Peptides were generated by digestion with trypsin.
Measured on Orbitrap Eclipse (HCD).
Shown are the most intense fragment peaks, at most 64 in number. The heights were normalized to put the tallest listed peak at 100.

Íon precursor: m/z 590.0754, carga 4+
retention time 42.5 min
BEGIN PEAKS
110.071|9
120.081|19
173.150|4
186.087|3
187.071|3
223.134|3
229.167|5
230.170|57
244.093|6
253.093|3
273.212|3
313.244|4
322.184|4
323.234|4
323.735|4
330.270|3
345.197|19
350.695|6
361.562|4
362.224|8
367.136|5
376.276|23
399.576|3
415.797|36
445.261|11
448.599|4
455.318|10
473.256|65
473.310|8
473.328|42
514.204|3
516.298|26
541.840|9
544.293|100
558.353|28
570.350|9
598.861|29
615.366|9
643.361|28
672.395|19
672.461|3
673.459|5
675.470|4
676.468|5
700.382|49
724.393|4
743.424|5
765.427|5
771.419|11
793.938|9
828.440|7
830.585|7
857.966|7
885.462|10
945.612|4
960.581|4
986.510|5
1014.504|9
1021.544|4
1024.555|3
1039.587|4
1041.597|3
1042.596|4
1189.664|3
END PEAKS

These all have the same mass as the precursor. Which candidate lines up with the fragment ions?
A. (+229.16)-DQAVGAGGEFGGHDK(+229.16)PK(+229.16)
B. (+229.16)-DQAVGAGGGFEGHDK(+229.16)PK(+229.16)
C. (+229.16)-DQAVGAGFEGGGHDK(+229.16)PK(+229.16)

Choose A, (+229.16)-DQAVGAGGEFGGHDK(+229.16)PK(+229.16). Match counts for b and y ions: 25 for A, 20 for B and 21 for C.

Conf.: 99%
Interpreted peaks: 110.071 = immonium H, 120.081 = immonium F, 186.087 = int GAG, 187.071 = int GE, 230.170 = intact tag, 244.093 = int GGE, 253.093 = int HD, 345.197 = b1, 361.562 = y5³⁺, 367.136 = int GGHD, 376.276 = y1, 399.576 = y7³⁺, 415.797 = y3²⁺, 445.261 = a2, 448.599 = y8³⁺, 455.318 = y2-H2O, 473.256 = b2, 473.310 = y4²⁺, 473.328 = y2, 516.298 = a3, 541.840 = y5²⁺, 544.293 = b3, 570.350 = y6²⁺, 598.861 = y7²⁺, 615.366 = a4, 643.361 = b4, 672.395 = y8²⁺, 700.382 = b5, 743.424 = a6, 765.427 = y10²⁺, 771.419 = b6, 793.938 = y11²⁺, 828.440 = b7, 830.585 = y3, 857.966 = y13²⁺, 885.462 = b8, 945.612 = y4, 986.510 = a9, 1014.504 = b9